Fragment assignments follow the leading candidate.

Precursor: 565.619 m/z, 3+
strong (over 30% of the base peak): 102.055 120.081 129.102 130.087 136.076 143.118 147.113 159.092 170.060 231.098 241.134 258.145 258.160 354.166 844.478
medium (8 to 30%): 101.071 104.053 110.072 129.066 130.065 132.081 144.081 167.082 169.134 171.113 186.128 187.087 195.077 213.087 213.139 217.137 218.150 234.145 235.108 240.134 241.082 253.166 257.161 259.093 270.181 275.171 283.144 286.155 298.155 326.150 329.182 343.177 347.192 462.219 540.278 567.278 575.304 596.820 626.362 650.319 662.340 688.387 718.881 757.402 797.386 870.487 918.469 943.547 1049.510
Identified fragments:
mz,ion
147.113,y1
275.171,y2
567.278,y4
540.278,y8++
596.820,y9++
662.340,y10++
718.881,y11++
259.093,b2
129.102,y1-H2O
130.087,y1-NH3
257.161,y2-H2O
258.145,y2-NH3
241.082,b2-H2O
354.166,b3-H2O
102.055,a1
231.098,a2
101.071,Q immonium
104.053,M immonium
136.076,Y immonium
Assignment: EELMLRLQDYEQK
Probability correct: 99%
Modifications: none
Formula: C73H119N19O25S
Monoisotopic mass: 1693.8345 Da
Explained intensity: 40%
Backbone bonds with an ion: 7 of 12
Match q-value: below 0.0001
Protein's organism: Mus musculus
Precursor neutral mass: 1693.835 Da
Order not fixed by the main ion series: R6-D9, Y10-E11

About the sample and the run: Sample: Mus musculus. Sample details: fraction: SAX fraction pH 3. Protease for the digest: trypsin. Which fragmentation method? HCD.